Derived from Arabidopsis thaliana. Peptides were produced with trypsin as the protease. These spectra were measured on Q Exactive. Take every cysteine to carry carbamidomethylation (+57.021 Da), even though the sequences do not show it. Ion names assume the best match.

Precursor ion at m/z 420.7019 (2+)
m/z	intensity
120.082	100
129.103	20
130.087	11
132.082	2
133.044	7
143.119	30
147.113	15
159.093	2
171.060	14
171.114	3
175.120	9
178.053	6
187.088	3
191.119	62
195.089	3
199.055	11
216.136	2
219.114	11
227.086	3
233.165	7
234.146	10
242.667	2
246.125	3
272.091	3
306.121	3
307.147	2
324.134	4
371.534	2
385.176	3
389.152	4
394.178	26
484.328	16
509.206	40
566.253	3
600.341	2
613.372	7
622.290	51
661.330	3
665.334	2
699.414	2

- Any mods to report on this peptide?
  The answer is no.

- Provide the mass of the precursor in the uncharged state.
  Taking the proton mass 1.00728 off the m/z and then multiplying by 2 gives 839.389 Da.

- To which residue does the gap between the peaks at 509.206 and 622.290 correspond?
  The residue matching the gap of 113.084 is leucine or isoleucine (L/I), residue mass 113.084.

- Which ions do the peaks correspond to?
  y1 147.11
y2 234.15
y3 394.18
y4 509.21
y5 622.29
b2 219.11
y1-H2O 129.10
y1-NH3 130.09
y2-H2O 216.14
a2 191.12
internal IDC 389.15
Imm-F 120.08
Imm-C(cam) 133.04

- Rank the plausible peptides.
  AFIDCSK
Confidence: 99%
Alternative assignments: nothing close

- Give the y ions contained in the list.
  y1, y2, y3, y4 and y5.

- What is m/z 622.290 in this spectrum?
  m/z 622.290 is y5: the last 5 residues (IDCSK), charge 1+.